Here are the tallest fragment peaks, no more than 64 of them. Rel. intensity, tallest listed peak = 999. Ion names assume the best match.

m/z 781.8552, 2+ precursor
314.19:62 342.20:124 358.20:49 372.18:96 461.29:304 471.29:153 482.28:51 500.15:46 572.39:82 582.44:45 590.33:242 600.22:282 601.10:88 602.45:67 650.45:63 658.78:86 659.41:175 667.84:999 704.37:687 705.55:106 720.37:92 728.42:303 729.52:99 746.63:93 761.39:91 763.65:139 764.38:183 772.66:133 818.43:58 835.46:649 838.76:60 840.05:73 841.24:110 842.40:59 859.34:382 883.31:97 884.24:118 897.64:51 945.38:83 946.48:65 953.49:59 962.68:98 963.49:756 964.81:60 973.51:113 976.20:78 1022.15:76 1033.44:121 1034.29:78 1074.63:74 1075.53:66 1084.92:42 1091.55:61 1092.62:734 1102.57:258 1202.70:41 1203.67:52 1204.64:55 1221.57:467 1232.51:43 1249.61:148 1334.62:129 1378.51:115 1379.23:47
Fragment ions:
ion	m/z
y2	314.19
b3	342.20
y3	461.29
b4	471.29
y7++	482.28
a5 or y4-H2O	572.39
b5-H2O	582.44
y4	590.33
b5	600.22
b5 isotope	601.10
y10++	667.84
y5	704.37
y5 isotope	705.55
b6	728.42
b6 isotope	729.52
y6-NH3	818.43
y6	835.46
b7	859.34
y7-H2O or a8	945.38
y7	963.49
b8	973.51
y8	1092.62
b9	1102.57
y9-H2O	1203.67
y9-NH3	1204.64
y9	1221.57
b10-NH3	1232.51
b10	1249.61
y10	1334.62
b11	1378.51
Best match: DILEEQMNEFER(+10) - almost certain
PTMs: a heavy SILAC label on R12
Formula: C59[13C]6H101N13[15N]4O25S
Bond coverage: 10 of 11
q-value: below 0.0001

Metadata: The biological material was derived from Staphylococcus aureus subsp. aureus str. Newman. Conditions of this sample: strain: Newman; material: cells; medium: chemically defined medium without methionine; treatment: methionine addition after methionine deprivation; dose: 10 mM methionine. Peptides were produced with trypsin as the protease. MS2 resolution: low (0.5 m/z tolerance).